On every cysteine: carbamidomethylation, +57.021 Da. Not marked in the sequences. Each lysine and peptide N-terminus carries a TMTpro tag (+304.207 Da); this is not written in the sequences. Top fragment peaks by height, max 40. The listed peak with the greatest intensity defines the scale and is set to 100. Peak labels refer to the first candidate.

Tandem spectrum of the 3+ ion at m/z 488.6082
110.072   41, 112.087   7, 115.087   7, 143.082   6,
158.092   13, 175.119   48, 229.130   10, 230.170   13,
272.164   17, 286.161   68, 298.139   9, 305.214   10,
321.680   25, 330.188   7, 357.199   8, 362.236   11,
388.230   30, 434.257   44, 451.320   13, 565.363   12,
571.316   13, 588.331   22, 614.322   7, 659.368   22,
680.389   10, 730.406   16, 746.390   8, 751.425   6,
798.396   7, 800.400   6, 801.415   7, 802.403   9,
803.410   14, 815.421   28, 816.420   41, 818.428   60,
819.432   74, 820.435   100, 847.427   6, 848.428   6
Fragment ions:
- 451.32: y1
- 565.36: y2
- 680.39: y3
- 751.43: y4
- 434.26: b1
- 571.32: b2
- 286.16: b2^2
- 321.68: b3^2
- 357.20: b4^2
- 110.07: H immonium
- 305.21: whole tag
Peptide: EHAAAN(deam)NK
Chance of being right: 0.98
Molecular formula: C50[13C]14H104N14[15N]4O20; Precursor error: +0.2 ppm; Cleavages seen: 7 of 7

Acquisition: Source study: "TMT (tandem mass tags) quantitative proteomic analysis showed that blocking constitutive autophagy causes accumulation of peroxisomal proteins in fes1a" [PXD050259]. The origin of the sample is Arabidopsis thaliana. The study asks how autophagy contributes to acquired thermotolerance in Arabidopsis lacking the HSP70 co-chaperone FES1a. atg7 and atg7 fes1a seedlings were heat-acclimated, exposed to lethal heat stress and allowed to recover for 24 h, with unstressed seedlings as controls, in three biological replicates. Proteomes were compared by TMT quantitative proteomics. The sample: material: seedlings; medium: MS solid medium. The enzyme used for digestion was trypsin. Run on Q Exactive HF, fragmented with HCD.